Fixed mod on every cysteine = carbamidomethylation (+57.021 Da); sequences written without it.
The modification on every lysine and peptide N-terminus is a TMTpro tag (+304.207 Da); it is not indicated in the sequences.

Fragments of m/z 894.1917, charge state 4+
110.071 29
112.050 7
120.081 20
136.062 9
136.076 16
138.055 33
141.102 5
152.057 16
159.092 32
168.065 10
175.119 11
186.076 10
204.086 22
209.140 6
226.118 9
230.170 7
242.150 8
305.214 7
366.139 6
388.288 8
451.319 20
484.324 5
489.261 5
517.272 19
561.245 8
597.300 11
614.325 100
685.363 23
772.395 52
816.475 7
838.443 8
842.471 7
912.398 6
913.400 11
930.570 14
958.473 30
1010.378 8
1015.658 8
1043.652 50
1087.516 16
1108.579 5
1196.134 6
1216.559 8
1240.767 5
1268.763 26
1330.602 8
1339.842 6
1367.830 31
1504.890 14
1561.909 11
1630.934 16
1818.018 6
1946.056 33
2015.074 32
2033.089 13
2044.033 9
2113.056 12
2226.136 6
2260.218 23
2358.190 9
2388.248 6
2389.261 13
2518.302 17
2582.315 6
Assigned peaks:
175.119: y1 +R
517.272: y5
614.325: y6 +P
685.363: y7 +A
772.395: y8 +S
958.473: y9 +W
1087.516: y10 +E
1216.559: y11 +E
1330.602: y12 +N
930.570: b6
1043.652: b7 +L
1268.763: b9 +PQ
1367.830: b10 +V
1504.890: b11 +H
1561.909: b12 +G
2044.033: b15 +S(ph)WE
2358.190: b18 +SLN
597.300: y6-NH3
1630.934: b13-H3PO4
1946.056: b15-H3PO4
2033.089: b16-H3PO4
2113.056: b16-H2O
2226.136: b17-H2O
2260.218: b18-H3PO4
2389.261: b19-H3PO4
2518.302: b20-H3PO4
1015.658: a7
1240.767: a9
1339.842: a10
226.118: PQ internal
242.150: LAG internal
110.071: immonium H
159.092: immonium W
305.214: intact tag
Potential peptides:
* RELAGVLPQVHGS(ph)WESLNEEWSAPPASSR: 90%
* RELAGVLPQVHGSWES(ph)LNEEWSAPPASSR: 10%
The peaks do not settle the modification site.
Calculated mass: 3572.7374 Da
Mass error: +0.1 ppm
Matched intensity: 68%
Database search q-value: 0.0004
From protein: Cdc42 effector protein 1 (Cdc42ep1, A1A5P0)
Position in protein: 335-363
Organism: Rattus norvegicus
Measured neutral mass: 3572.738 Da
Stretches of unproven order: R1-V6, P8-Q9, S13-E15, S16-L17, P25-S28

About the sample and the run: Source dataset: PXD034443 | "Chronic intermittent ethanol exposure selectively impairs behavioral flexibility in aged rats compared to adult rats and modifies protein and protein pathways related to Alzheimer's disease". The sample material stems from Rattus norvegicus. Conditions of this sample: material: hippocampus; time: young adult (8 weeks old at start); extract: phosphopeptide enrichment; tmt mix: ethanol gavage and water gavage rats; fraction: 10. enzyme=trypsin. Spectrometer: Q Exactive HF.